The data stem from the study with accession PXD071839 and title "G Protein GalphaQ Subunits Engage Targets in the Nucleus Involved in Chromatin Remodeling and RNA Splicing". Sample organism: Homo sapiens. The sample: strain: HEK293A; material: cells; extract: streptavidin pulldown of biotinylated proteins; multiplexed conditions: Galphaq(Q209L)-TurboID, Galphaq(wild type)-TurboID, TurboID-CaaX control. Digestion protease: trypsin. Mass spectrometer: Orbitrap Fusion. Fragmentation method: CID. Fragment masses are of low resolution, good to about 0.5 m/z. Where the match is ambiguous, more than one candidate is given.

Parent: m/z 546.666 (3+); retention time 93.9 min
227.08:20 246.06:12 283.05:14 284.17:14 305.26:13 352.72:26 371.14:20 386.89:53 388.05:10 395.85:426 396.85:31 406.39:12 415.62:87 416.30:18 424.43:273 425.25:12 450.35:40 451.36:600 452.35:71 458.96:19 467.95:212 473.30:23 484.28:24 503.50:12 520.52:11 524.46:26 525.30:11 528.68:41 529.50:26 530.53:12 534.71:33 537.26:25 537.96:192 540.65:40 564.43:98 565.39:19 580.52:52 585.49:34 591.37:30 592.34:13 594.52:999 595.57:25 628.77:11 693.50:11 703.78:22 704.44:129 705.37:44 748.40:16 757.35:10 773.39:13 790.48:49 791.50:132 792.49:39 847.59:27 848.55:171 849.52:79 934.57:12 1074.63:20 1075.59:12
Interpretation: [TMTpro]-TGQISGPEIK[TMTpro], probability 99%
PTMs: a TMTpro tag on the N-terminus and a TMTpro tag on K10; Elemental formula: C60[13C]14H126N14[15N]4O22; Share of listed intensity explained: 82%; Bonds covered: 7 of 9; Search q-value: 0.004; Neutral mass: 1636.976 Da; Stretches of unproven order: T1-Q3
Ions assigned:
451.36 → y1 +K[TMTpro]
564.43 → y2 +I
790.48 → y4 +PE
395.85 → y4^2+
847.59 → y5 +G
424.43 → y5^2+
934.57 → y6 +S
467.95 → y6^2+
524.46 → y7^2+ +I
591.37 → b3 +[TMTpro]-TGQ
704.44 → b4 +I
791.50 → b5 +S
848.55 → b6 +G
473.30 → b7^2+ +P
1074.63 → b8 +E
537.96 → b8^2+
594.52 → b9^2+ +I
585.49 → b9-18^2+
452.35 → y1 13C
565.39 → y2 13C
592.34 → b3 13C
705.37 → b4 13C
792.49 → b5 13C
849.52 → b6 13C
1075.59 → b8 13C